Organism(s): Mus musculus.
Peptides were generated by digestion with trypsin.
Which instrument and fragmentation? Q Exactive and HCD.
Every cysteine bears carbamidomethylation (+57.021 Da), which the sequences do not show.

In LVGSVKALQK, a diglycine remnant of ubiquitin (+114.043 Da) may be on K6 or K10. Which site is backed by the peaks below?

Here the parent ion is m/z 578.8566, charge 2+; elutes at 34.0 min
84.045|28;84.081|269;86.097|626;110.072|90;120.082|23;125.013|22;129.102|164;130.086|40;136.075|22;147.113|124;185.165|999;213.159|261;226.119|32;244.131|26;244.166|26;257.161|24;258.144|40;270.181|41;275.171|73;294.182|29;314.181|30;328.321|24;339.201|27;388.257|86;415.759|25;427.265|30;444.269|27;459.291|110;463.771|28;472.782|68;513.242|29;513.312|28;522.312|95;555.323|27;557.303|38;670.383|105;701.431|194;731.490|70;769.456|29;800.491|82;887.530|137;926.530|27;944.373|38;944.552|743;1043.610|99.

Take y1 at 147.113, y3 at 388.257 and y4 at 459.291: this evidence fits K6 and not K10. The modification is located at K6, i.e. LVGSVK(+114.04)ALQK.

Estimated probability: 0.99
Interpreted peaks:
ion	m/z
a2	185.165
y8	944.552
imm(L/I)	86.097
imm(K-NH3)	84.081
b2	213.159
y5	701.431
y1-H2O	129.102
y7	887.530
y1	147.113
y4	459.291
y9	1043.610
y9 2+	522.312
y3	388.257
y6	800.491
y2	275.171
y8 2+	472.782
b3	270.181
y1-NH3	130.086
y2-NH3	258.144
internal VGS-H2O	226.119
internal K(+114.04)A	314.181
internal K(+114.04)AL	427.265
b7	769.456
y9-H2O 2+	513.312
y8-H2O 2+	463.771
imm(Q-NH3)	84.045
y7 2+	444.269
y8-H2O	926.530
internal K(+114.04)ALQ	555.323
b4-H2O	339.201
internal VGS	244.131
y2-H2O	257.161